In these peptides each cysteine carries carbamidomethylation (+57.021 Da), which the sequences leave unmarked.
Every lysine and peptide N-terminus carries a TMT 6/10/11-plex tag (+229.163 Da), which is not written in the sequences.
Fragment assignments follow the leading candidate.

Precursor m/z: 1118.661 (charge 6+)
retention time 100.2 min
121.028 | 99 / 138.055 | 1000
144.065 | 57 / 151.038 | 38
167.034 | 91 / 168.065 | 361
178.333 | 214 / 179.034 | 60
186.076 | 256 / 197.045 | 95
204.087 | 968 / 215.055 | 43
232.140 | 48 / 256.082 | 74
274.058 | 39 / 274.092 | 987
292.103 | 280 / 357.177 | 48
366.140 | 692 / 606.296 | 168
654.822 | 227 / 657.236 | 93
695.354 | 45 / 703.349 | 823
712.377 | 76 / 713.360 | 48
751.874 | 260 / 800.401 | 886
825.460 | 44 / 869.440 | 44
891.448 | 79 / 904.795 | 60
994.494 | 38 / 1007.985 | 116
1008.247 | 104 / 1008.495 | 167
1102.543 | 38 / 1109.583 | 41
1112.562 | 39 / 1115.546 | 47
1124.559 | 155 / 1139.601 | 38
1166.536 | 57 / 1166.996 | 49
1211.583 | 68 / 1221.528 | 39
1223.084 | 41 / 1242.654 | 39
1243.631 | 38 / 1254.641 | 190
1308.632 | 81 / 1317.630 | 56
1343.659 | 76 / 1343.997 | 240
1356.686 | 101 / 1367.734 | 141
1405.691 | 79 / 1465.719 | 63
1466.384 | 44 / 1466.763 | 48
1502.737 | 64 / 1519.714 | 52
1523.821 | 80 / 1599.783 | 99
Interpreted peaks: no assignments
Peptide: no reliable match
Precursor neutral mass: 6705.922 Da

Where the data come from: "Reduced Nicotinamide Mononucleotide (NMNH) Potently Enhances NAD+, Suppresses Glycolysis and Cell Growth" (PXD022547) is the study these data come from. The sample was taken from Homo sapiens. The study tests whether reduced nicotinamide mononucleotide (NMNH) raises NAD+ and NADH more strongly than NMN and how it affects glycolysis, the TCA cycle and cell growth. Proteomics of human cultured cells treated with NMNH or control used TMT sixplex labelling, so each run holds a mix of conditions, apparently split into HPLC fractions. Conditions of this sample: material: cultured cells. Digestion was done with trypsin. The peptide ions were fragmented by HCD; the mass spectrometer was Orbitrap Fusion Lumos.